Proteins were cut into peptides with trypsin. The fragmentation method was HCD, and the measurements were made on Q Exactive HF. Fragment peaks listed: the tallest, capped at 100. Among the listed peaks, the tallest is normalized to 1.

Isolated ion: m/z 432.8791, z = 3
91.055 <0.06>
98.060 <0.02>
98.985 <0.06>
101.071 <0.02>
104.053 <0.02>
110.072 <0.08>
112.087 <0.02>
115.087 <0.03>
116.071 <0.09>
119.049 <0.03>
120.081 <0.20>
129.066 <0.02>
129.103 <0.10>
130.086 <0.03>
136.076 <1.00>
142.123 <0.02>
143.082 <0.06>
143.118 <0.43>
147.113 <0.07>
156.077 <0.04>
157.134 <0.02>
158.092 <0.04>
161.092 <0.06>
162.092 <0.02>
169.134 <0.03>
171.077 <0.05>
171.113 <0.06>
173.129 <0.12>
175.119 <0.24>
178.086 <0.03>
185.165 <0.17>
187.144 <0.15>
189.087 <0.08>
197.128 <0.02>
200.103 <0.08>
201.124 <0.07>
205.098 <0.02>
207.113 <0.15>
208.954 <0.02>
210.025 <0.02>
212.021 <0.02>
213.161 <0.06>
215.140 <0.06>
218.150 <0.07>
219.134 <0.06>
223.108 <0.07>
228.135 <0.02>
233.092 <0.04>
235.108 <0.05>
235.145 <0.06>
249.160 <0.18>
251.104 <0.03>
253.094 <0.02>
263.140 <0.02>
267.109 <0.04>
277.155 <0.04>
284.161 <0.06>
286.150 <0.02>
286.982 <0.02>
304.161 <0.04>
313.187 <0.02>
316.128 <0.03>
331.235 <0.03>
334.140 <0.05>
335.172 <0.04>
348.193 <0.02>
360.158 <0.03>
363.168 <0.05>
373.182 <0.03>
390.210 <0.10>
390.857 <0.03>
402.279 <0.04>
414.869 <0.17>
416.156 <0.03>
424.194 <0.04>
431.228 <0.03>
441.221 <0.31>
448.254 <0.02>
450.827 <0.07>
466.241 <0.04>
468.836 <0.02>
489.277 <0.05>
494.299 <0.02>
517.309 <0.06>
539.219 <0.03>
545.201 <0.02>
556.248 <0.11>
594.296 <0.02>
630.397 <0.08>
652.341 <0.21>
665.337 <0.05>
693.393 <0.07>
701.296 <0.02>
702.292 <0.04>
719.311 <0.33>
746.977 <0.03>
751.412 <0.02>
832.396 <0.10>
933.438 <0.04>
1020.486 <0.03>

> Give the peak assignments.
y(1) = 175.119 | y(2) = 304.161 | y(3) = 441.221 | y(4) = 556.248 | y(5) = 719.311 | y(5)^2 = 360.158 | y(6) = 832.396 | y(7) = 933.438 | b(2) = 277.155 | y(1)-NH3 = 158.092 | y(2)-H2O = 286.150 | y(3)-NH3 = 424.194 | y(4)-NH3 = 539.219 | y(5)-H2O = 701.296 | y(5)-NH3 = 702.292 | a(2) = 249.160 | internal YDH = 416.156 | internal YDHE = 545.201 | immonium H = 110.072 | immonium R-NH3 = 112.087 | immonium Y = 136.076

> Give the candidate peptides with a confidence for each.
- IYSTIYDHER (confidence 99%)

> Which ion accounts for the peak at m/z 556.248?
The identity of the m/z 556.248 peak is y(4): the last 4 residues (DHER), charge 1+.

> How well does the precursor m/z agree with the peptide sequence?
Calculation gives m/z 432.8788, hence an error of +0.7 ppm.

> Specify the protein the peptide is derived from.
Regulator of rDNA transcription protein 13 (RRT13, P40042), residues 14 to 23 (not unique: other genes encoding it, 1).